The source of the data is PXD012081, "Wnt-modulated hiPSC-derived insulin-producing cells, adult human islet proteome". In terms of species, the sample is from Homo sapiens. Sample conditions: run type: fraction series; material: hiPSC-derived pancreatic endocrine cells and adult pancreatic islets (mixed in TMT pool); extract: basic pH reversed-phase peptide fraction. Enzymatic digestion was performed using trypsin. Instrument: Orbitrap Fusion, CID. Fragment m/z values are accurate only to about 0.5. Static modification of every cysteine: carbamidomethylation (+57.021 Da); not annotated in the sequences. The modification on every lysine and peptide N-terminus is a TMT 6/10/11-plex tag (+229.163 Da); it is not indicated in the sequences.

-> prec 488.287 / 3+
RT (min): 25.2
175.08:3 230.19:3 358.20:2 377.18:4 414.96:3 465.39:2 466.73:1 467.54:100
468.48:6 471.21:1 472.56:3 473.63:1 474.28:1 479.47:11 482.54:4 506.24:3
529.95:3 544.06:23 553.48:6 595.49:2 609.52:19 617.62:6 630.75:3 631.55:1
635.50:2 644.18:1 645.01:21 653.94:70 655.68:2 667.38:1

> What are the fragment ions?
b5(2+) 544.06, b7(2+) 645.01, b6(2+) 609.52, b4(2+) 479.47, y7(2+) 553.48, y3 377.18, y4 506.24, b3(2+) 414.96, y1 175.08, b1 358.20

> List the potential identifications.
QLKEEMAR
Estimated confidence: 99%

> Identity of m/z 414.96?
At m/z 414.96: b3(2+), corresponding to the first 3 residues (QLK), charge 2+.

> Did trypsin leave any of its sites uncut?
Yes: after K3 (1 in all).